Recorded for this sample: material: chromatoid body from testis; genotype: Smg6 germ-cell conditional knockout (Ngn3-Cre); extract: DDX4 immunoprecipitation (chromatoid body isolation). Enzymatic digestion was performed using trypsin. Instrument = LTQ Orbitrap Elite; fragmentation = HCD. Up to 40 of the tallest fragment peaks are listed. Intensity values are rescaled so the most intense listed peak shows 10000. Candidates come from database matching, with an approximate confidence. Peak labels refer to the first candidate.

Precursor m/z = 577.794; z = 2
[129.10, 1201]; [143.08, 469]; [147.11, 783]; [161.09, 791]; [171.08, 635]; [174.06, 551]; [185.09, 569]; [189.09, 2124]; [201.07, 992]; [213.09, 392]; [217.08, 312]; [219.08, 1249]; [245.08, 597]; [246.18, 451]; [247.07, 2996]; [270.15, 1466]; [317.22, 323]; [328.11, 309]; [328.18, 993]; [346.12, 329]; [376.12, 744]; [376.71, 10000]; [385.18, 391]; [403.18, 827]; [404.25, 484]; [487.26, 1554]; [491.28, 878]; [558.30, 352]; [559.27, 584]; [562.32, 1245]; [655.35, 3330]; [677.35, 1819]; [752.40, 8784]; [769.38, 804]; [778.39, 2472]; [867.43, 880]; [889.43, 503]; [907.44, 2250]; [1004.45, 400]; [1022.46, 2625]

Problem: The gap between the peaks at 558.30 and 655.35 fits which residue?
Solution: Difference 97.05, in line with proline (P) (residue mass 97.05).

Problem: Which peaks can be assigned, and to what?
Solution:
487.26  y5+
558.30  y6+ +A
655.35  y7+ +P
328.18  y7++
752.40  y8+ +P
376.71  y8++
867.43  y9+ +D
189.09  b2+ +ST
403.18  b4+ +VD
171.08  b2-H2O+
270.15  b3-H2O+
385.18  b4-H2O+
161.09  a2+
185.09  int. PS
213.09  int. DP

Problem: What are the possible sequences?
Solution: STVDPPAPSAGR - firm
Probably mixed in: MDETDASSAVK, charge 2, m/z 577.26; its peaks: y1+ 147.11, y2+ 246.18, b2+ 247.07, y3+ 317.22, b3+ 376.12, y4+ 404.25, y5+ 491.28, y6+ 562.32, y7+ 677.35, y8+ 778.39, y9+ 907.44, y10+ 1022.46